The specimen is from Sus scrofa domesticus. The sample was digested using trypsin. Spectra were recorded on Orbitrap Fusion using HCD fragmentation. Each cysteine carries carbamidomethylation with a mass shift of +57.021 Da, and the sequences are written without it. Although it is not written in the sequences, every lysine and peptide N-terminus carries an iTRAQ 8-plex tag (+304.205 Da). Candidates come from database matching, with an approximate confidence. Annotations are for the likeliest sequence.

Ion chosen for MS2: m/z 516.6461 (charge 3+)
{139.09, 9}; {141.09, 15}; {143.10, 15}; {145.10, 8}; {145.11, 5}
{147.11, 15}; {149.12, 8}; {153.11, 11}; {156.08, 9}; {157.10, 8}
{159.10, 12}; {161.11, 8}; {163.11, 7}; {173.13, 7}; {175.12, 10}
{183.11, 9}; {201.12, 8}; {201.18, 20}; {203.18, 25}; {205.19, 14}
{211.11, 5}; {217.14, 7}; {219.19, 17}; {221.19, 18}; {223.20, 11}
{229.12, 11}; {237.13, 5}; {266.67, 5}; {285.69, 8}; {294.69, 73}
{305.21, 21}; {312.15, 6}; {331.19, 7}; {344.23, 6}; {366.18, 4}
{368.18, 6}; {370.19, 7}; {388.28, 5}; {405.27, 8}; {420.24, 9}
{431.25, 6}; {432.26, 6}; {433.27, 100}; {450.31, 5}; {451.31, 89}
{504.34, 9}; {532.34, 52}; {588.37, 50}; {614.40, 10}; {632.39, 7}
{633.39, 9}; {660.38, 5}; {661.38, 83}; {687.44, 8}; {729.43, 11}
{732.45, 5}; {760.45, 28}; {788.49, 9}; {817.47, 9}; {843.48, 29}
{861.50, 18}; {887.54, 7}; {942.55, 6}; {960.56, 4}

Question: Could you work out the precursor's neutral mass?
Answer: Neutral mass = 3 × (m/z − 1.00728) = 1546.916 Da.

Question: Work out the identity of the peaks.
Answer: 451.31 y1 | 588.37 y2 | 294.69 y2^2 | 687.44 y3 | 344.23 y3^2 | 788.49 y4 | 433.27 b1 | 532.34 b2 | 661.38 b3 | 760.45 b4 | 861.50 b5 | 960.56 b6 | 843.48 b5-H2O | 942.55 b6-H2O | 405.27 a1 | 504.34 a2 | 633.39 a3 | 732.45 a4 | 173.13 int(VT-CO) | 183.11 int(VT-H2O) | 201.12 int(VT) | 211.11 int(VE-H2O) | 229.12 int(VE) | 237.13 int(VH)

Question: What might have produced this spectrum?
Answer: {"QVEVTVHK": "secure"}